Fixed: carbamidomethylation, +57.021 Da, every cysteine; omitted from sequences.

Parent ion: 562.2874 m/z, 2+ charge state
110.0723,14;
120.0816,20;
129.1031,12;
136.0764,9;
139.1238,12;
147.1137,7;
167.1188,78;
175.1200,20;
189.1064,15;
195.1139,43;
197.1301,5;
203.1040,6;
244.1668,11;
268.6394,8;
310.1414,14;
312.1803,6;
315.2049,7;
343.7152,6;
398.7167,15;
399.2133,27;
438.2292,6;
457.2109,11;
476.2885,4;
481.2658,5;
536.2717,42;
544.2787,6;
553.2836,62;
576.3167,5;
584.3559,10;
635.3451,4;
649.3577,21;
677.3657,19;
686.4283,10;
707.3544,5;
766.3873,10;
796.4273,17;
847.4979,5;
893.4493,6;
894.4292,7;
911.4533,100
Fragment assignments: y1 +R (175.12), y2 +H (312.18), y3 +S (399.21), y4 +H (536.27), y4^2 (268.64), y5 +L (649.36), y6 +F (796.43), y6^2 (398.72), y7 +D (911.45), y7-H2O (893.45), y7-NH3 (894.43), b2-H2O (195.11), b3-H2O (310.14), b4-H2O (457.21), b6-H2O (707.35), precursor-H2O^2 (553.28), Imm-H (110.07), Imm-F (120.08)
Putative peptide: (ac)-GLDFLHSHR
P(correct): 99%
Modifications: acetylation on the N-terminus
Calculated mass: 1122.5570 Da
Neutral mass: 1122.560 Da

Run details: The sample under study is from Homo sapiens. Protease: trypsin. Frag. method: HCD.